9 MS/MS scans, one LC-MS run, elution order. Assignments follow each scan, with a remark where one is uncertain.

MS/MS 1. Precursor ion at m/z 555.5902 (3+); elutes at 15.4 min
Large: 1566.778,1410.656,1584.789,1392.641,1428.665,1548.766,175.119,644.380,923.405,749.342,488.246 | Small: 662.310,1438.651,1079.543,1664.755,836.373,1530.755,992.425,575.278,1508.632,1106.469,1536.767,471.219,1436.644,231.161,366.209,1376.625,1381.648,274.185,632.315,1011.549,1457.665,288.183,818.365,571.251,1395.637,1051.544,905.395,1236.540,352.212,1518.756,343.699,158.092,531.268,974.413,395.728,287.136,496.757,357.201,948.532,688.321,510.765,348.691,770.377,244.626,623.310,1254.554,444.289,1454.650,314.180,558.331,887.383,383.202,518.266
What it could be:
#1 (tmtpro)-RNS(ph)SSSSSPSER | 90%
#2 (tmtpro)-RNSS(ph)SSSSPSER | 5%
Molecular formula: C55[13C]7H107N20[15N]2O29P; Backbone bonds with an ion: 9 of 11
Identified fragments (first sequence):
158.09: y1-17
175.12: y1
231.16: b1^2
244.63: y4^2
287.14: y2-17
288.18: b2^2
366.21: b4-98^2
471.22: y4-17
488.25: y4
496.76: b7-98^2
558.33: b2-17
575.28: y5
632.32: b10-98^2
644.38: b3-98
662.31: y6
749.34: y7
818.37: y8-18
836.37: y8
905.40: y9-18
923.41: y9
992.43: y10-98
1079.54: b8-98
1106.47: y11-98
1664.76: precursor

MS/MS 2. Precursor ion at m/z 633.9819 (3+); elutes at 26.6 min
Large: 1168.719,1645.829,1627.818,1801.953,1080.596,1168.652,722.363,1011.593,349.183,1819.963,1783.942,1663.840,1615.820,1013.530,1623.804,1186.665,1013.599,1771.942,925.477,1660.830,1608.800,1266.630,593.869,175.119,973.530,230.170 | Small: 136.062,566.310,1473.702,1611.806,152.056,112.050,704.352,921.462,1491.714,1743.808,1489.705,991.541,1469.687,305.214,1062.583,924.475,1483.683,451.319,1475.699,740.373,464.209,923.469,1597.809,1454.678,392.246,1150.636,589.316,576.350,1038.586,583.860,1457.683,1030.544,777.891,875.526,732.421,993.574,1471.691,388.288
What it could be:
#1 (tmtpro)-SSSSS(ph)PSK(tmtpro)DSSR | 80%
#2 (tmtpro)-SSSS(ph)SPSK(tmtpro)DSSR | 15%
Identified fragments (first sequence):
175.12: y1
305.21: intact tag
349.18: y3
392.25: b1
464.21: y4
566.31: b3
722.36: b5-98
732.42: internal-PSK(tmtpro)D
1062.58: y7-18
1080.60: y7

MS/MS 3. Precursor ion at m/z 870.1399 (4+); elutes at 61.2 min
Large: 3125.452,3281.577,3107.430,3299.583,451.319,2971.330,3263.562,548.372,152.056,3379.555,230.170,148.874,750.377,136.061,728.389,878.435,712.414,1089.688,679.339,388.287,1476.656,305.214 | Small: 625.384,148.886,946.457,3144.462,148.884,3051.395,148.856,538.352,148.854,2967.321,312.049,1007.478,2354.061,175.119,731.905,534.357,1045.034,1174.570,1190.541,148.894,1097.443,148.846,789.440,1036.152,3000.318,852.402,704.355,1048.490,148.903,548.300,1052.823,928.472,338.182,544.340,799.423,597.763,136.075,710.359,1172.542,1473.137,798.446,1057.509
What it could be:
#1 (tmtpro)-ENMAQENS(ph)IQEQGVTSN(deam)TSDSESSSK(tmtpro) at M+1 | 50%
#2 (tmtpro)-ENMAQENS(ph)IQEQ(deam)GVTSNTSDSESSSK(tmtpro) at M+1 | 10%
#3 (tmtpro)-ENMAQENS(ph)IQ(deam)EQGVTSNTSDSESSSK(tmtpro) at M+1 | 10%
#4 (tmtpro)-ENMAQENS(ph)IQEQGVTSNTSDSESSSK(tmtpro) at M+2 | 5%
#5 something unlisted | 25%
Identified fragments (first sequence):
305.21: intact tag
451.32: y1
538.35: y2
548.30: b2
625.38: y3
679.34: b3
712.41: y4
750.38: b4
878.44: b5
1007.48: b6
1190.54: b8-98

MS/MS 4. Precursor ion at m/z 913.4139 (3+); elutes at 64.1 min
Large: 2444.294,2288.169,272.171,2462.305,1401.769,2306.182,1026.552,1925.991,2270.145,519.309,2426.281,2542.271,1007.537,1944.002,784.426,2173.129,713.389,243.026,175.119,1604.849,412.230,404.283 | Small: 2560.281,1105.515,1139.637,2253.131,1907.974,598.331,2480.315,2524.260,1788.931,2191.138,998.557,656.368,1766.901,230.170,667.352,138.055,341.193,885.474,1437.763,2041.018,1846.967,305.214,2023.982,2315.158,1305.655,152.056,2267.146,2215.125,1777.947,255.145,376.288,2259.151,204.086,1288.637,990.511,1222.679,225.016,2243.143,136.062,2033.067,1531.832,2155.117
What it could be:
#1 (tmtpro)-VDHGAEIITQS(ph)PSRS(ph)SVAS(ph)PR | 55%
#2 (tmtpro)-VDHGAEIITQS(ph)PS(ph)RSSVAS(ph)PR | 30%
#3 (tmtpro)-VDHGAEIIT(ph)QSPSRS(ph)SVAS(ph)PR | 5%
Identified fragments (first sequence):
175.12: y1
255.15: y2-17
272.17: y2
305.21: intact tag
341.19: y3-98
376.29: a1
404.28: b1
412.23: y4-98
519.31: b2
598.33: y6-98
656.37: b3
713.39: b4
784.43: b5
998.56: a7
1026.55: b7
1105.52: y10-98
1139.64: b8
1222.68: b9-18
1437.76: b11-98
1777.95: b14-98

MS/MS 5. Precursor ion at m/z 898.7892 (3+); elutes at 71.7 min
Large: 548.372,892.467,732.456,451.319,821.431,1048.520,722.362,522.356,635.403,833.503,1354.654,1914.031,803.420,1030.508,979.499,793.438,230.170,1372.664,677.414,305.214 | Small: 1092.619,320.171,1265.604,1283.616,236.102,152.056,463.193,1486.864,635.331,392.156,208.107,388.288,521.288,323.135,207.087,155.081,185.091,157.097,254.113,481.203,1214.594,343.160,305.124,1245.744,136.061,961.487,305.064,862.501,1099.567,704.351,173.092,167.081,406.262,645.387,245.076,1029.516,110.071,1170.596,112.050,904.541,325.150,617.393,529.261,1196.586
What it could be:
#1 (tmtpro)-TDNSVASS(ph)PSSAISTATPSPK(tmtpro) at M+1 | 80%
#2 (tmtpro)-TDNSVASSPSS(ph)AISTATPSPK(tmtpro) at M+1 | 10%
#3 (tmtpro)-TDNSVASSPS(ph)SAISTATPSPK(tmtpro) at M+1 | 10%
Identified fragments (first sequence):
155.08: internal-TA-18
157.10: internal-PS-28
167.08: internal-PS-18
173.09: internal-TA
185.09: internal-PS
305.21: intact tag
343.16: internal-PSSA
406.26: b1
451.32: y1
521.29: b2
548.37: y2
617.39: y3-18
635.33: b3
635.40: y3
704.35: b4-18
722.36: b4
732.46: y4
793.44: a5
803.42: b5-18
821.43: b5
833.50: y5
892.47: b6
904.54: y6
961.49: b7-18
979.50: b7
1048.52: b8-98
1092.62: y8

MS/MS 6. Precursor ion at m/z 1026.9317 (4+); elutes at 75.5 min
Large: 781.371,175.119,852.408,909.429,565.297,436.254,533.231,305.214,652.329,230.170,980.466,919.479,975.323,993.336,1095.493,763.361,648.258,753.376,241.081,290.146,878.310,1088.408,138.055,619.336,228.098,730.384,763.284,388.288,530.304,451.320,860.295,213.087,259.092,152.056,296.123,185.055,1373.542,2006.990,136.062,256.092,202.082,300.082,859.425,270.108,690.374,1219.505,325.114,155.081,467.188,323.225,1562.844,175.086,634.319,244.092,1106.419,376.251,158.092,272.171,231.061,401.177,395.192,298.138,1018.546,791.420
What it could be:
#1 (tmtpro)-DET(ph)N(deam)VK(tmtpro)M(ox)ESEAGADDSAEEGDLLDDDDNEDR | 70%
#2 (tmtpro)-DET(ph)NVK(tmtpro)M(ox)ESEAGADDSAEEGDLLDDDDNEDR at M+1 | 15%
#3 something unlisted | 15%
Identified fragments (first sequence):
158.09: y1-17
175.12: y1
244.09: internal-GAD
290.15: y2
305.21: intact tag
401.18: y3-18
533.23: y4
648.26: y5
763.28: y6
860.30: y7-18
878.31: y7
975.32: y8-18
993.34: y8
1088.41: y9-18
1106.42: y9
1219.51: y10
1373.54: y12-18

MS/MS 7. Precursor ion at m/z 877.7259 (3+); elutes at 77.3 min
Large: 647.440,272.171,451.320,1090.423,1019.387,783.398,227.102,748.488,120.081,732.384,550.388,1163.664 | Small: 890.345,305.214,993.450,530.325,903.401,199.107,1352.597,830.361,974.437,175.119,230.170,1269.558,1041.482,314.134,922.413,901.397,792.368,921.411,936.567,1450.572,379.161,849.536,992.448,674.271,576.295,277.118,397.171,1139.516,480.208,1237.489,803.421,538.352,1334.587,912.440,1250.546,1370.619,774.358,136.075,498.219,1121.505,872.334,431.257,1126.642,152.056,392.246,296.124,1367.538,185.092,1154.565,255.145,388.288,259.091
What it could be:
#1 (tmtpro)-GSVSDC(triox)SDGTSELEEPLGEDPR | 40%
#2 something unlisted | 60%
Identified fragments:
175.12: y1
255.15: y2-17
272.17: y2
305.21: intact tag
431.26: b2-18
530.33: b3-18
732.38: b5-18
783.40: y7
912.44: y8
1041.48: y9
1154.57: y10

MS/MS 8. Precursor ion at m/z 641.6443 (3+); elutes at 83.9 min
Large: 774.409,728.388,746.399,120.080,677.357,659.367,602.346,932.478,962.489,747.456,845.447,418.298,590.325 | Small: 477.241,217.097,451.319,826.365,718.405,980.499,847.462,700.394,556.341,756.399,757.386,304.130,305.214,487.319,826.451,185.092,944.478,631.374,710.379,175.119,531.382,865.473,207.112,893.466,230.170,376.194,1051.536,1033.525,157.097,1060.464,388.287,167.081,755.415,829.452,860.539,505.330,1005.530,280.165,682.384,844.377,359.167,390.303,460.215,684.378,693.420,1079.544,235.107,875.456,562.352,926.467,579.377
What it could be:
#1 (tmtpro)-LSN(deam)GS(ph)FSAPSLTNSR | 90%
Molecular formula: C72[13C]7H129N20[15N]2O31P; Backbone bonds with an ion: 11 of 14
Identified fragments:
120.08: immonium F
157.10: internal-PS-28
167.08: internal-PS-18
175.12: y1
185.09: internal-PS
207.11: internal-FS-28
217.10: internal-FS-18
235.11: internal-FS
305.21: intact tag
359.17: y3-17
376.19: y3
390.30: a1
418.30: b1
460.22: y4-17
477.24: y4
487.32: b2-18
505.33: b2
590.33: y5
602.35: b3-18
659.37: b4-18
677.36: y6
746.40: b5-98
756.40: y7-18
757.39: y7-17
774.41: y7
826.37: b5-18
844.38: b5
845.45: y8
893.47: b6-98
932.48: y9
980.50: b7-98
1051.54: b8-98
1060.46: b7-18
1079.54: y10

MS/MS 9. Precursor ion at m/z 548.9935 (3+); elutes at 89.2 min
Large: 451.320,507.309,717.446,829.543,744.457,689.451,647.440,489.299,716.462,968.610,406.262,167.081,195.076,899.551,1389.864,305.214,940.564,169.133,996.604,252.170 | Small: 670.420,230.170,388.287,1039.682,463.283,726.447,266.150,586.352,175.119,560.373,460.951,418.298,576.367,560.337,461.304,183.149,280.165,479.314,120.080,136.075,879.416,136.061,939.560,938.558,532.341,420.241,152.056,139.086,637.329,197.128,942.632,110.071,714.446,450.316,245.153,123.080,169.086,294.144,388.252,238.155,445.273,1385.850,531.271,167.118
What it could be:
#1 (tmtpro)-TTPLLS(ph)PVK(tmtpro) at M+1 | 99%
Molecular formula: C60[13C]14H129N12[15N]4O22P; Backbone bonds with an ion: 5 of 8
Identified fragments:
169.13: internal-PV-28
197.13: internal-PV
305.21: intact tag
406.26: b1
451.32: y1
479.31: a2
489.30: b2-18
507.31: b2
576.37: a3
586.35: b3-18
647.44: y3
689.45: a4
716.46: y4-98
717.45: b4
829.54: y5-98
899.55: b6-98
942.63: y6-98
996.60: b7-98
1039.68: y7-98

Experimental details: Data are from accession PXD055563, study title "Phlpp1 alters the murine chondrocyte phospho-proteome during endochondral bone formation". Species: Mus musculus. Recorded for this sample: material: chondrocytes; extract: phosphopeptide enriched (Fe-NTA); fraction: 07. The protease used was trypsin. The instrument was Orbitrap Fusion Lumos.